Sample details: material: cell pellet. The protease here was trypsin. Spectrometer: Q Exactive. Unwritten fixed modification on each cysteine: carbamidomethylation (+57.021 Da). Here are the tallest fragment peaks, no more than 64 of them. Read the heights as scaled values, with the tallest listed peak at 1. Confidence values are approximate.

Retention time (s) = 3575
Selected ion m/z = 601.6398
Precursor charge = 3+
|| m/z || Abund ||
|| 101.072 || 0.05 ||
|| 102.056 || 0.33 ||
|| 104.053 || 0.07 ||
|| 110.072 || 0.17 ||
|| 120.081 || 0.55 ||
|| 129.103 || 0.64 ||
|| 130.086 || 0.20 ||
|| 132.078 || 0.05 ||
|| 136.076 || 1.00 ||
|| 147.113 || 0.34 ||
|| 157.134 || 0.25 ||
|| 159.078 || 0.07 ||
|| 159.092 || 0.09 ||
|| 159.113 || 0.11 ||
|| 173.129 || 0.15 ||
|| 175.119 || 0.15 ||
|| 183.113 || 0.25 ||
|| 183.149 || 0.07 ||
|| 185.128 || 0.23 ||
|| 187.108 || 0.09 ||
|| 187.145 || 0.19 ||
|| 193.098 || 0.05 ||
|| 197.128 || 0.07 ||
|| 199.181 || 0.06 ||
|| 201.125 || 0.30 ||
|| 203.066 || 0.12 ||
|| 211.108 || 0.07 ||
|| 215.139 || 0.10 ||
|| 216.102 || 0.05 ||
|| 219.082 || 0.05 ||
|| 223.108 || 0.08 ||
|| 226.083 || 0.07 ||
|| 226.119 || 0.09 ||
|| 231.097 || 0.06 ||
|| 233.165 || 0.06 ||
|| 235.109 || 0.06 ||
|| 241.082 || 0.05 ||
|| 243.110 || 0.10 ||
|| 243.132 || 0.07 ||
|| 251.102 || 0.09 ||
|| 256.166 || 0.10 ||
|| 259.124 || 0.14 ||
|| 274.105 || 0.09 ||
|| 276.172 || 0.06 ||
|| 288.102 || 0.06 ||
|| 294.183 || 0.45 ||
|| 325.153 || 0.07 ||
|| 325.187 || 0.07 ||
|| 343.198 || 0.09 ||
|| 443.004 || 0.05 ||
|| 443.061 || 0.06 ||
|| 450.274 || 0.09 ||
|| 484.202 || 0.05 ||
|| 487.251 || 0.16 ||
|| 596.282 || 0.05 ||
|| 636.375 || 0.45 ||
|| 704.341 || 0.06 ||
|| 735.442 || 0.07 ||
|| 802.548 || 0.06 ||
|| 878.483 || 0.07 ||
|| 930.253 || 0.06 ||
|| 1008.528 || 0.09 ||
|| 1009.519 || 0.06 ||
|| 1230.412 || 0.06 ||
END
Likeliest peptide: LAASMSYASDAVSVGVFK (confidence 99%)
Molecular formula: C80H127N19O26S; Calculated mass: 1801.8920 Da; Precursor error: +3.1 ppm; Intensity explained: 61%; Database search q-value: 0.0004; Protein: M18 family aminopeptidase (apeB, A0A0B7GVI8)
Peak annotations: Imm-M (104.053), Imm-F (120.081), y1-18 (129.103), y1-17 (130.086), Imm-Y (136.076), y1 (147.113), a2 (157.134), internal-AS (159.078), internal-VS-28 (159.113), b2 (185.128), internal-VS (187.108), y3^2 (197.128), internal-SD (203.066), internal-SM (219.082), internal-SY-28 (223.108), internal-YA (235.109), internal-SY (251.102), b3 (256.166), internal-ASD (274.105), y2-18 (276.172), y2 (294.183), b4-18 (325.187), b4 (343.198), y4 (450.274), y6 (636.375), y7 (735.442), y10 (1008.528)